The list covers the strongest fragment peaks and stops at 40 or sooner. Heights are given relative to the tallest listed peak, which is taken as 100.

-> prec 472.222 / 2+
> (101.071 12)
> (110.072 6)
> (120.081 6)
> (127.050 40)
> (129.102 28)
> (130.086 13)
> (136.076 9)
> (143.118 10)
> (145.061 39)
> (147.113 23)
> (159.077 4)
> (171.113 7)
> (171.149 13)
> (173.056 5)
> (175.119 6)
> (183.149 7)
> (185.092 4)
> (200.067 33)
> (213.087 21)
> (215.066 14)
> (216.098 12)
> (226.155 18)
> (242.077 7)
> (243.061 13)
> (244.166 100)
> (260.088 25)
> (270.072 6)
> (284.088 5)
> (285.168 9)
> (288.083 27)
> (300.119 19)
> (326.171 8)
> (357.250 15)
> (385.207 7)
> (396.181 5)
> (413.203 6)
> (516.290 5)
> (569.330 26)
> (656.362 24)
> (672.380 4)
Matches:
- (cam)-DDSPDLPK (prob. 0.80)
- D(cam)DSPDLPK (prob. 0.05)
- none of these (prob. 0.15)
The fragments leave the site open.
Observed mass: 942.429 Da
Matched peaks, assuming the first: 129.102 (y1-H2O) | 130.086 (y1-NH3) | 145.061 (a1) | 147.113 (y1) | 173.056 (b1) | 185.092 (SP internal) | 213.087 (PD internal) | 226.155 (y2-H2O) | 244.166 (y2) | 260.088 (a2) | 270.072 (b2-H2O) | 285.168 (y5++) | 288.083 (b2) | 300.119 (DSP internal) | 326.171 (PDL internal) | 357.250 (y3) | 413.203 (SPDL internal) | 569.330 (y5) | 656.362 (y6)

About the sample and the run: Enzyme: trypsin. Measured on Q Exactive HF (HCD).